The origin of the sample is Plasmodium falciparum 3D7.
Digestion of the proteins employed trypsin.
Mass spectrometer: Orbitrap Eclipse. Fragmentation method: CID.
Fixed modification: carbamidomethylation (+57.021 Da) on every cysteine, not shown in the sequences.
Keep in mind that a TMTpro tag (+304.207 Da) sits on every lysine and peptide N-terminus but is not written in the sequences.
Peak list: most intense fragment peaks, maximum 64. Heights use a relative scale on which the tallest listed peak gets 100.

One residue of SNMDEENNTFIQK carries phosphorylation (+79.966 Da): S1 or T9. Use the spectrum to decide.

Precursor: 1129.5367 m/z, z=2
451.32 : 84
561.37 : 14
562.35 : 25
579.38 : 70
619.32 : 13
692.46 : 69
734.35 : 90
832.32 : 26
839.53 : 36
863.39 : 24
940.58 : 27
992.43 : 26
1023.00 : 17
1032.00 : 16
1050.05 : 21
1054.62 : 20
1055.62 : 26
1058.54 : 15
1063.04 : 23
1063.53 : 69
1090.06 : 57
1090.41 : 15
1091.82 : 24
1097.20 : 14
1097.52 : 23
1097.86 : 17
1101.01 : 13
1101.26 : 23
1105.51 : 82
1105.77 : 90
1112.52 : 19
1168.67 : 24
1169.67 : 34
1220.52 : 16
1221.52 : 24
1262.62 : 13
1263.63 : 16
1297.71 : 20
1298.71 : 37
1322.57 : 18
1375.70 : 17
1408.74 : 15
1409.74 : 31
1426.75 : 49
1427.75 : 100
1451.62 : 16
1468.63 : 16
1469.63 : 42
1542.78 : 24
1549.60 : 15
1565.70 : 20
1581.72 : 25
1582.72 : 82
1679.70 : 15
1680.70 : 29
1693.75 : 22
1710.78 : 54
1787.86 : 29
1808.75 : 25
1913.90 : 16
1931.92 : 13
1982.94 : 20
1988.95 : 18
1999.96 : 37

S1 bears the modification, and the peptide is S(+79.97)NMDEENNTFIQK. b4 at 832.32, y5 at 940.58 and y9 at 1426.75 will fit S1 but will not fit T9.

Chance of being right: 99%
Assigned peaks:
- b4-H3PO4, 734.35
- y1, 451.32
- y2, 579.38
- y3, 692.46
- y9, 1426.75
- y4, 839.53
- y7 isotope, 1169.67
- y5, 940.58
- b6-H3PO4, 992.43
- b4, 832.32
- y6 isotope, 1055.62
- b11-H3PO4, 1581.72
- y2-NH3, 562.35
- y7, 1168.67
- b5-H3PO4, 863.39
- b8-H3PO4 isotope, 1221.52
- y8, 1297.71
- y6, 1054.62
- b8-H3PO4, 1220.52
- b10-H3PO4, 1468.63
- y9-H2O, 1408.74
- b6, 1090.41
- b11, 1679.70
- y2-H2O, 561.37
- b3-H3PO4, 619.32